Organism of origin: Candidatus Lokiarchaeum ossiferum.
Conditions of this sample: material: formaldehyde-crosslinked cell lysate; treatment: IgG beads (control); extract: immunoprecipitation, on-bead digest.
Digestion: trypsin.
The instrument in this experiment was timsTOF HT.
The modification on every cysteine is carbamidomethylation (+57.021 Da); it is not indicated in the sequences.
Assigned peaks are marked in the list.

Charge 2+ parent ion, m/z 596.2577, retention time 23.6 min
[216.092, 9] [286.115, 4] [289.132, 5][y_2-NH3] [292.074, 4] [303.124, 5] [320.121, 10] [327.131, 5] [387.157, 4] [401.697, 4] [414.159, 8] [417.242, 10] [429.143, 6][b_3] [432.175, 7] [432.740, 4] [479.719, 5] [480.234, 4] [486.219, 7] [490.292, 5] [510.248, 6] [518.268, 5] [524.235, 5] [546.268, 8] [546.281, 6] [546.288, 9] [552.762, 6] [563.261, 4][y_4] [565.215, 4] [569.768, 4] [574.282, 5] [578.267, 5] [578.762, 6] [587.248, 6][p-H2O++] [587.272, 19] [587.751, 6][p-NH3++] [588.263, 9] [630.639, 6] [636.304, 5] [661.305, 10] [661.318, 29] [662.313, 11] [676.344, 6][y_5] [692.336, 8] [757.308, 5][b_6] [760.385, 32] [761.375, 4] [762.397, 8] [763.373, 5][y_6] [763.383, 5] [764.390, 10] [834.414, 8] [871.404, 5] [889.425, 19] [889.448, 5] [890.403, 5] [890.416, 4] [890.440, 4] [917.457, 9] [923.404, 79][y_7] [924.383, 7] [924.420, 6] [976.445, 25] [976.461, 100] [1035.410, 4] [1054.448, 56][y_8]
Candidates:
1) HMCSLQEMR [almost certain]
Modified residues: only the fixed ones | Mass error: +1.2 ppm | Intensity explained: 25% | Backbone bonds with an ion: 6 of 8 | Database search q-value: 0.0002 | From protein: Indolepyruvate oxidoreductase subunit IorA (NEF87_005012, A0ABY6I2C8) | Residues: 558-566 | Species: Candidatus Lokiarchaeum